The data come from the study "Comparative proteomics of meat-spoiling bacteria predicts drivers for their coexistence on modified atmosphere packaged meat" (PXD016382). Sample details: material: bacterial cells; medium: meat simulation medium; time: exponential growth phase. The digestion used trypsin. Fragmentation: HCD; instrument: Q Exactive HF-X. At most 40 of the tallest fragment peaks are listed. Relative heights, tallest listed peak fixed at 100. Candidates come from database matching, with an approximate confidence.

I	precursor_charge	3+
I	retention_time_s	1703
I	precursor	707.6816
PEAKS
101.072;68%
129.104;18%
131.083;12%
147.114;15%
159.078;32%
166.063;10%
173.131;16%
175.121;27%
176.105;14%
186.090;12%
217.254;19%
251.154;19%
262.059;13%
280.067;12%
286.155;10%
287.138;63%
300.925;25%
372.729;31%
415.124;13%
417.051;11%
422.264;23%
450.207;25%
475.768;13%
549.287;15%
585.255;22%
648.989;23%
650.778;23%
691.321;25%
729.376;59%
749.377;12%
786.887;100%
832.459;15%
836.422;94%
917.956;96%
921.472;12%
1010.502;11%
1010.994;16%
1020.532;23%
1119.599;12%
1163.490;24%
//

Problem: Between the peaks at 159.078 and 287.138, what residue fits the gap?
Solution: Here the gap is 128.060, a match for glutamine (Q) with its residue mass of 128.059.

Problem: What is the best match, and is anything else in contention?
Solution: TGQYVDGSGHVVDKETTAEK
Match probability: 99%

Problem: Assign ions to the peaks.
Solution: 101.072 [imm(Q)], 129.104 [y(1)-18], 131.083 [a(2)], 147.114 [y(1)], 159.078 [b(2)], 186.090 [int GQ], 287.138 [b(3)], 450.207 [b(4)], 729.376 [y(14)(2+)], 786.887 [y(15)(2+)], 836.422 [y(16)(2+)], 917.956 [y(17)(2+)], 1010.502 [y(19)(2+)], 1020.532 [y(9)], 1119.599 [y(10)]